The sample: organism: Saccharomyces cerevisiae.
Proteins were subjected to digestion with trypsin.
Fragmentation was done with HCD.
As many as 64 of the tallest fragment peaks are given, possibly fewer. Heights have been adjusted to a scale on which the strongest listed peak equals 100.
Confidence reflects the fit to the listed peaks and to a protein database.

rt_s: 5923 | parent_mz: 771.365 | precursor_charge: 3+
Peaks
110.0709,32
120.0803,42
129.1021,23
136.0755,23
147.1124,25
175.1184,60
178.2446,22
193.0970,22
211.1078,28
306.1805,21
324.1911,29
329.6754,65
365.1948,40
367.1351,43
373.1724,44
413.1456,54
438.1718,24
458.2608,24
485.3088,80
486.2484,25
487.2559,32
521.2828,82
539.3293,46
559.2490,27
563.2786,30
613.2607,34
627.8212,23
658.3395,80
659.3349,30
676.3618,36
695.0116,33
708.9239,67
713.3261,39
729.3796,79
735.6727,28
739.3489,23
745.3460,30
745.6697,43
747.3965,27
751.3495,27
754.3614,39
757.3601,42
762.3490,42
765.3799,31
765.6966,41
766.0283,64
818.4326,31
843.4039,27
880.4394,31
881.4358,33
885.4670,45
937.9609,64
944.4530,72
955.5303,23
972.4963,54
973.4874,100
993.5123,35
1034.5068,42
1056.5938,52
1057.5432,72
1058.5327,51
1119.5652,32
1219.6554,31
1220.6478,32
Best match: DNHATYQLDLFSGVAHGFAAR with a sodium ion in place of a proton (+21.982 Da); the site is not settled (tentative)
Measured neutral mass: 2311.073 Da
What each peak is: imm H = 110.0709, imm F = 120.0803, imm Y = 136.0755, y1+ = 175.1184, y6++ = 329.6754, y7++ = 365.1948, b3+ = 367.1351, b4+ = 438.1718, y5+ = 521.2828, y6+ = 658.3395, y19+++ = 695.0116, y7+ = 729.3796, prec-NH3+++ = 765.6966, prec-NH3+++ iso1 = 766.0283, y9+ = 885.4670, y17++ = 937.9609, y10+ = 972.4963, y18++ = 973.4874, y11+ = 1119.5652